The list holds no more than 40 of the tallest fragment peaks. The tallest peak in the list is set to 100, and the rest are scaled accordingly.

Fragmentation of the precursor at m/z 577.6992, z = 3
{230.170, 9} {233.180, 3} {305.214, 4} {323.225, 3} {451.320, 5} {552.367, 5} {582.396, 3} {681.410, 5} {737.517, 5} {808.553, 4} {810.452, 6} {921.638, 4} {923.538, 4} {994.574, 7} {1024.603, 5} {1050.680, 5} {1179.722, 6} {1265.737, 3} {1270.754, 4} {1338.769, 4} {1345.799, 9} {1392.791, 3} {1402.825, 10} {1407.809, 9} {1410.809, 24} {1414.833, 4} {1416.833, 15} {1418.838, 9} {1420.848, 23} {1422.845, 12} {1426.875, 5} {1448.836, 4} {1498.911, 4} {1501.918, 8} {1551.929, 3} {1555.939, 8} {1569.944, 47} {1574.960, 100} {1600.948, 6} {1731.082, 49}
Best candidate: (+304.21)-K(+304.21)ALEETK(+304.21)
Match confidence: fairly high
Precursor mass error: -0.1 ppm | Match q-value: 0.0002 | Species: Rattus norvegicus | Measured neutral mass: 1730.076 Da | Order not shown by the fragments: none
Annotation:
tag ion	305.214
y1	451.320
y2	552.367
y3	681.410
b1	737.517
b2	808.553
y4	810.452
b3	921.638
y5	923.538
y6	994.574
b4	1050.680
b5	1179.722
prec	1731.082

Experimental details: Species sampled: Rattus norvegicus. Recorded for this sample: material: hippocampus; time: young adult (8 weeks old at start); tmt mix: ethanol gavage and water gavage rats; fraction: 7. Proteolytic enzyme: trypsin. Instrument for these spectra: Q Exactive HF.